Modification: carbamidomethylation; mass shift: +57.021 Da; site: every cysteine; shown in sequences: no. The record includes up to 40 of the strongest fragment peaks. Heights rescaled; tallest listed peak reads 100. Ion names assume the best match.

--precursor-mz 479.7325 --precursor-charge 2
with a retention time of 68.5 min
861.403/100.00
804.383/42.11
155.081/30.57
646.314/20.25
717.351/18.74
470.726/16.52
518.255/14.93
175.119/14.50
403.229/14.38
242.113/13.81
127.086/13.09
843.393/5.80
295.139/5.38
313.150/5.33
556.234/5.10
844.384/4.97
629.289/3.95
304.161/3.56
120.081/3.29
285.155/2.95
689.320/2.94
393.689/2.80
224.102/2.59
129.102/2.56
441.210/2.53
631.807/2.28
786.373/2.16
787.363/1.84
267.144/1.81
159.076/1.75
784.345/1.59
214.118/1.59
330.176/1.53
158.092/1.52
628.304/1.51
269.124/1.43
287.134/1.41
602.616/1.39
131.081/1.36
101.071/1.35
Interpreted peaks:
101.071 Q immonium
127.086 a2
131.081 int. SA-CO
155.081 b2
158.092 y1-NH3
159.076 int. SA
175.119 y1
214.118 a3
224.102 b3-H2O
242.113 b3
285.155 a4
287.134 y2-NH3
295.139 b4-H2O
304.161 y2
313.150 b4
393.689 y7-H2O^2
403.229 y3
441.210 b5
470.726 p-H2O^2
518.255 y4
556.234 b6
628.304 y5-H2O
629.289 y5-NH3
646.314 y5
717.351 y6
784.345 b8
786.373 y7-H2O
787.363 y7-NH3
804.383 y7
843.393 y8-H2O
844.384 y8-NH3
861.403 y8
Top candidate: PGSAQDVER
Certainty: confident
Mods: none; Precursor mass error: -1.2 ppm; Explained intensity: 95%; Cleavages seen: 8 of 8; Precursor neutral mass: 957.450 Da; Cleavage: one end was not made by the enzyme

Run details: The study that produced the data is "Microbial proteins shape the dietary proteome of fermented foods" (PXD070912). Sample conditions: material: tempeh; extract: SDS lysate, S-Trap tryptic peptides. Digestion was done with trypsin. The instrument in this experiment was Orbitrap Exploris 480; ions were fragmented by HCD.